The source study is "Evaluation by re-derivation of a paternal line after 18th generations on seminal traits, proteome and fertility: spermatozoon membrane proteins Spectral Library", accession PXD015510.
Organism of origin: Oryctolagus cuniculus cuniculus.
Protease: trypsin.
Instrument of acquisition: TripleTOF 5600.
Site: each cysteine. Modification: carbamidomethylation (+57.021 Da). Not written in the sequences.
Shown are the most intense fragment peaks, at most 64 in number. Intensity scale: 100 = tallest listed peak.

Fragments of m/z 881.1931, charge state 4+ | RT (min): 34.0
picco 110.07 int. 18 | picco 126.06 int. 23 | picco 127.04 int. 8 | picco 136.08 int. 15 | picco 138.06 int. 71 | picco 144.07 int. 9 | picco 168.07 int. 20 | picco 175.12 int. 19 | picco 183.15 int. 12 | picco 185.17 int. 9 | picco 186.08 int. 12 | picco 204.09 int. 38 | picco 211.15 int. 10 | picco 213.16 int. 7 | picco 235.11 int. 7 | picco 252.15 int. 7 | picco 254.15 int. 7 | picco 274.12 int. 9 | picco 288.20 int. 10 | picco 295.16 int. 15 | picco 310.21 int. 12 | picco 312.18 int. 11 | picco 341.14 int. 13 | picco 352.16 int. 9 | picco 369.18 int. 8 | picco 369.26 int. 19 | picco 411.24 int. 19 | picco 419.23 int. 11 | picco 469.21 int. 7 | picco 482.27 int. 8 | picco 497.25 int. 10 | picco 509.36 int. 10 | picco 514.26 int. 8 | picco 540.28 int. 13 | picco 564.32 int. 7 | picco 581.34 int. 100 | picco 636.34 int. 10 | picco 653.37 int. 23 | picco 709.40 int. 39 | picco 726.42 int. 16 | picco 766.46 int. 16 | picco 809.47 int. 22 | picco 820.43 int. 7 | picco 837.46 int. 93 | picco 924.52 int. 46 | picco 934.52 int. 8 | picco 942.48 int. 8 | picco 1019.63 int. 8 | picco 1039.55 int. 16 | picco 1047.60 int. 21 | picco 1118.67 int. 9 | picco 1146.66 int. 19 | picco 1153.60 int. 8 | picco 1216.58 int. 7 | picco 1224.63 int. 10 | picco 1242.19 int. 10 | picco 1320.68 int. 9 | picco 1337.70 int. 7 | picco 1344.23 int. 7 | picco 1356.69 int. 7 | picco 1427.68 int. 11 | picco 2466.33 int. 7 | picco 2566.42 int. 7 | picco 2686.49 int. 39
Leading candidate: VLRPDQQPIVLANDSAILEVHR, glycosylated (about 1038 Da of glycan, composition uncertain) (prob. 90%)
Precursor neutral mass: 3520.743 Da
Fragment annotation:
- 110.07: immonium H
- 138.06: HexNAc fragment
- 168.07: HexNAc-2H2O
- 175.12: y1
- 185.17: a2
- 186.08: HexNAc-H2O
- 204.09: HexNAc
- 213.16: b2
- 295.16: y2-NH3
- 310.21: internal PIV
- 312.18: y2
- 369.26: b3
- 411.24: y3
- 419.23: b7++
- 469.21: internal PDQQ
- 482.27: internal LRPD
- 564.32: b5-NH3
- 581.34: b5
- 636.34: y5-NH3
- 653.37: y5
- 709.40: b6
- 766.46: y6
- 820.43: b7-NH3
- 837.46: b7
- 924.52: y8
- 934.52: b8
- 1039.55: y9
- 1047.60: b9
- 1118.67: a10
- 1146.66: b10
- 1153.60: y10
- 1224.63: y11
- 1242.19: Y0++
- 1320.68: y12-NH3
- 1337.70: y12
- 2686.49: Y1